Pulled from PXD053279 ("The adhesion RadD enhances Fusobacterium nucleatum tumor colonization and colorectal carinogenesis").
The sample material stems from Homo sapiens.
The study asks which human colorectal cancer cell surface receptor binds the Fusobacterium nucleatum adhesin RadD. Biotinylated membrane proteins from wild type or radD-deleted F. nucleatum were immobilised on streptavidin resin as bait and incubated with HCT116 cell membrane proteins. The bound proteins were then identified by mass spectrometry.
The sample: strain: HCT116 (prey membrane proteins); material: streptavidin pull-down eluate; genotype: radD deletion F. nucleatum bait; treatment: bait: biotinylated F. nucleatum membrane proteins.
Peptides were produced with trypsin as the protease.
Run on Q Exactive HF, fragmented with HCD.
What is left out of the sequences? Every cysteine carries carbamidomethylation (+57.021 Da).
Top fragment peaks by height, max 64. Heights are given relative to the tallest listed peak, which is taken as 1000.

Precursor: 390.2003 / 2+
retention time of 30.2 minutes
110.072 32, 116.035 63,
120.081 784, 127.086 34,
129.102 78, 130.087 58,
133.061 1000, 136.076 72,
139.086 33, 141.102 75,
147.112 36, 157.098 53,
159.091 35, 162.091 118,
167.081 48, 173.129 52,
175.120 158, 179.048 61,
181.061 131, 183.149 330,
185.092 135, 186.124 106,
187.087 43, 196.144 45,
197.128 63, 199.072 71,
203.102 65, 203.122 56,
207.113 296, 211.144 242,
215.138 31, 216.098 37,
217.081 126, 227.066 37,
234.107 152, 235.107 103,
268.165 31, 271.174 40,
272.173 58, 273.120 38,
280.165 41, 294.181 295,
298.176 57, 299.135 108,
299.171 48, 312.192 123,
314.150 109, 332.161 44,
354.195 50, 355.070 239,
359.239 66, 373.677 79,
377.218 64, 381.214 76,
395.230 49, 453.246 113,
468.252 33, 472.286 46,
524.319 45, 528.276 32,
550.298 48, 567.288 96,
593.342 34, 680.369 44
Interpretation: FSPLTTN
Estimated probability: 80%
Peak assignments: 116.035 y(1)-NH3 | 120.081 Imm-F | 133.061 y(1) | 207.113 a(2) | 216.098 y(2)-H2O | 217.081 y(2)-NH3 | 234.107 y(2) | 235.107 b(2) | 280.165 SPL-H2O internal | 294.181 PLT-H2O internal | 298.176 SPL internal | 312.192 PLT internal | 314.150 b(3)-H2O | 332.161 b(3) | 528.276 b(5)-H2O